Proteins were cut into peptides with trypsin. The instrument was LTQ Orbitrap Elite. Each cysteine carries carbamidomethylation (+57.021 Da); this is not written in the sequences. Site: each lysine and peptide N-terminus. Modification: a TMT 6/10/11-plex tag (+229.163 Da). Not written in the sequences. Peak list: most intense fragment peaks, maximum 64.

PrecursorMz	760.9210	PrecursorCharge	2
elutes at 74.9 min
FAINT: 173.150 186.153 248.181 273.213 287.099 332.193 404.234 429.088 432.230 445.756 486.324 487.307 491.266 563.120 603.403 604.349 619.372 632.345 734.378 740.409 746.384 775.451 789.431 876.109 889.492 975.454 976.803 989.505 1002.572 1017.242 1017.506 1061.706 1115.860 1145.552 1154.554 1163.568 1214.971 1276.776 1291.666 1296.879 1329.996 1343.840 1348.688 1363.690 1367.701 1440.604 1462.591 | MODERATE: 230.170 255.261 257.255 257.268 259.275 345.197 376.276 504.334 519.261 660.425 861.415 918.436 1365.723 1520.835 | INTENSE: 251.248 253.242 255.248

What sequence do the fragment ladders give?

Precursor at m/z 760.9210 and 2+, hence neutral mass 1519.827 Da.

Series: y; read from: C-terminus; start: water plus a proton (19.018):
y1 376.276: +357.258 = K(+229.16)
y2 504.334: +128.058 = Q
y3 603.403: +99.069 = V
y4 660.425: +57.022 = G
y5 775.451: +115.026 = D
y6 889.492: +114.041 = N
y7 1002.572: +113.080 = L/I
Last y ion to MH+: 518.26 = unidentified residues

b series, read from the N-terminus, starting from a proton (1.007):
b1 345.197: +344.190 = D with the terminal +229.16
b2 432.230: +87.033 = S
b3 519.261: +87.031 = S
b4 632.345: +113.084 = L/I
b5 746.384: +114.039 = N
b6 861.415: +115.031 = D
b7 918.436: +57.021 = G
b8 1017.506: +99.070 = V
From the final b ion to the full peptide (MH+, water subtracted): 485.32 = tentatively K(+229.16) + Q, order unknown

We match the spectrum to DSSLNDGVQK, calculated mass 1519.825 Da. The masses do not tell L from I, so that choice is not read from the ladders.

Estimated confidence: almost certain, 99%
Identified fragments: y1 at 376.28, y2 at 504.33, y3 at 603.40, y4 at 660.43, y5 at 775.45, y6 at 889.49, y7 at 1002.57, b1 at 345.20, b2 at 432.23, b3 at 519.26, b4 at 632.35, b5 at 746.38, b6 at 861.42, b7 at 918.44, b8 at 1017.51, y2-H2O at 486.32, y2-NH3 at 487.31, a2 at 404.23, a3 at 491.27, a4 at 604.35, a8 at 989.51, prec at 1520.84, internal NDG at 287.10, intact tag at 230.17